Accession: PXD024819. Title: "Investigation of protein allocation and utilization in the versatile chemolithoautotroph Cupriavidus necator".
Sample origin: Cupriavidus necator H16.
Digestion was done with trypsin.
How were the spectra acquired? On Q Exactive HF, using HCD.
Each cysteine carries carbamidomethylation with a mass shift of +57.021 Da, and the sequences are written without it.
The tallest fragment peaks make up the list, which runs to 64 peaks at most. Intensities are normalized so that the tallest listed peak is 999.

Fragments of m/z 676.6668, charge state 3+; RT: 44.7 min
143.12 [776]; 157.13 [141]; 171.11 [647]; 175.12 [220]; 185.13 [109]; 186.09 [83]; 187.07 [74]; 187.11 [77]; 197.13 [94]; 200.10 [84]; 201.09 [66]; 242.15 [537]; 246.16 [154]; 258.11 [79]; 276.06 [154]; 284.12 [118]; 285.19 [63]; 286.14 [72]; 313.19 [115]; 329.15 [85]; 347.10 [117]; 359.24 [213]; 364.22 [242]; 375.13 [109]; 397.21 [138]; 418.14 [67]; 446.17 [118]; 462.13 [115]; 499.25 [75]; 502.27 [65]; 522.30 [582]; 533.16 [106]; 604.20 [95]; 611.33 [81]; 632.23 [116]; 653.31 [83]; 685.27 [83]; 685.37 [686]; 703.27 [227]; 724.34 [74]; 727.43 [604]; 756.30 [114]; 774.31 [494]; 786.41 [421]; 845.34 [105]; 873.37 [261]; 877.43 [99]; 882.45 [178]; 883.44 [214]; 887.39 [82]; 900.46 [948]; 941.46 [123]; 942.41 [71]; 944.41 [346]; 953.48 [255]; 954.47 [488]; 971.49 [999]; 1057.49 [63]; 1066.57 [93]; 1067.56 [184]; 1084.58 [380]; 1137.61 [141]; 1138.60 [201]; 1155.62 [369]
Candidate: AVAAGECDVAIANTYYIAR
Match probability: 0.99
PTMs: only the fixed ones | Chemical formula: C88H138N24O29S | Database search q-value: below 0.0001 | Protein's organism: Cupriavidus necator
Explained peaks:
mz,ion
143.12,a2+
157.13,internal AI-CO
171.11,b2+
175.12,y1+
185.13,internal AI
186.09,internal AN
187.07,internal GE
200.10,internal AAG
242.15,b3+
246.16,y2+
258.11,internal AGE
276.06,internal CD
285.19,a4+
286.14,internal DVA
313.19,b4+
329.15,internal AAGE
347.10,internal GEC
359.24,y3+
375.13,internal CDV
418.14,internal AGEC
446.17,internal CDVA
462.13,internal GECD
499.25,b6+
522.30,y4+
685.37,y5+
756.30,b8-H2O+
774.31,b8+
786.41,y6+
873.37,b9+
882.45,y7-H2O+
883.44,y7-NH3+
900.46,y7+
944.41,b10+
953.48,y8-H2O+
954.47,y8-NH3+
971.49,y8+
1057.49,b11+
1066.57,y9-H2O+
1067.56,y9-NH3+
1084.58,y9+
1137.61,y10-H2O+
1138.60,y10-NH3+
1155.62,y10+